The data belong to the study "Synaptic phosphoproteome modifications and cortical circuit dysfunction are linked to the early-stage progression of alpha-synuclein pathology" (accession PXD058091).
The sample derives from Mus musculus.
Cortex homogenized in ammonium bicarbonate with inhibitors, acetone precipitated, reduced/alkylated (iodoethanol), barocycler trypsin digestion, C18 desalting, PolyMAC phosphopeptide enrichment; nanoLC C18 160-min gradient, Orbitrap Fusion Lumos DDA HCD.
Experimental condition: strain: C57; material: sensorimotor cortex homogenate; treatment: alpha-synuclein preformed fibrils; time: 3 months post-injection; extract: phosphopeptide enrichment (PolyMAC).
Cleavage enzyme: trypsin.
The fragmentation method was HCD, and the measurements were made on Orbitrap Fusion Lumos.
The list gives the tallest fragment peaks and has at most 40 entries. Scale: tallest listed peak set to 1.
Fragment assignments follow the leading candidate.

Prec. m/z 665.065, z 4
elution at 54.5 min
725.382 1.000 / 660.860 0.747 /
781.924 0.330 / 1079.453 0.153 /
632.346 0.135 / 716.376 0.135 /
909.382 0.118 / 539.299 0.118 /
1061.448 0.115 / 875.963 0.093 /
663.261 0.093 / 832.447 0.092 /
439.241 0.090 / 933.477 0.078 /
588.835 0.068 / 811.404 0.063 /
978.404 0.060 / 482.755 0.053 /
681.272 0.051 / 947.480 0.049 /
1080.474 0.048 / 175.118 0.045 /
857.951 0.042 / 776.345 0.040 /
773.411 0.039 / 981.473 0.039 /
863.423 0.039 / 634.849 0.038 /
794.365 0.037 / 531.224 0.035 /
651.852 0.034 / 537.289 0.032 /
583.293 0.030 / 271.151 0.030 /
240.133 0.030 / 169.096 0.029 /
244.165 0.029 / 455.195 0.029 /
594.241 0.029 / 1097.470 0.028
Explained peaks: 175.118 is y1 +R, 634.849 is y12(2+), 863.423 is y17-H3PO4(2+)
Rank 1: RLLYGC[Carbamidomethyl]AGS[Phospho]DSEC[Carbamidomethyl]SAVGRPVPLGR
Probability correct: 0.30
Alternatives: RLLYGC[Carbamidomethyl]AGSDS[Phospho]EC[Carbamidomethyl]SAVGRPVPLGR (0.20); RLLY[Phospho]GC[Carbamidomethyl]AGSDSEC[Carbamidomethyl]SAVGRPVPLGR (0.10); something unlisted (0.40)
The site of the modification is ambiguous.
Neutral mass: 2656.231 Da